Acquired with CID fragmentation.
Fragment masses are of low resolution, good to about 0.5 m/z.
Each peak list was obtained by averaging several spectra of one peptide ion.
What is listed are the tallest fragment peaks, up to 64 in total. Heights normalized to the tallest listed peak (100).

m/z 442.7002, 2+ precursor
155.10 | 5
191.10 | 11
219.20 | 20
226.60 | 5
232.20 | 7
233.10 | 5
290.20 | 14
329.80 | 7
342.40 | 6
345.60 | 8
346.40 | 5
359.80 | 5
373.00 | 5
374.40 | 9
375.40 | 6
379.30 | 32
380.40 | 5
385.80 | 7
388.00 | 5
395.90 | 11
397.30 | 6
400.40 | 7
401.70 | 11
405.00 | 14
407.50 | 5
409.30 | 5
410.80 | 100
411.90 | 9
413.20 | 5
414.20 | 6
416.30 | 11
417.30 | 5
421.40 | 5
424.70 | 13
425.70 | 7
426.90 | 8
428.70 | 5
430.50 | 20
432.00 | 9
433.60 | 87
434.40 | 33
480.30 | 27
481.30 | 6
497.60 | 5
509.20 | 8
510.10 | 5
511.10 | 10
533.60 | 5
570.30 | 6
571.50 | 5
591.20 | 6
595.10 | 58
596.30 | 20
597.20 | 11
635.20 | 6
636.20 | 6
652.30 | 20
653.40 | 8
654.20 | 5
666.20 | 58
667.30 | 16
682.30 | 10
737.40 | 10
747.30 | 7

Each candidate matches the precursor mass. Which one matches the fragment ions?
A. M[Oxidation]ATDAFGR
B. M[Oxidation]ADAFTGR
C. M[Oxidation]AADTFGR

M[Oxidation]AADTFGR, choice C. The b and y ion matches total 6 for A, 7 for B and 10 for C.

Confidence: 0.99
Annotation: 191.10 is a2 | 219.20 is b2 | 232.20 is y2 | 290.20 is b3 | 379.30 is y3 | 380.40 is y3 M+1 | 405.00 is b4 | 433.60 is prec-H2O++ | 480.30 is y4 | 481.30 is y4 M+1 | 595.10 is y5 | 635.20 is b6-H2O | 666.20 is y6 | 667.30 is y6 M+1 | 737.40 is y7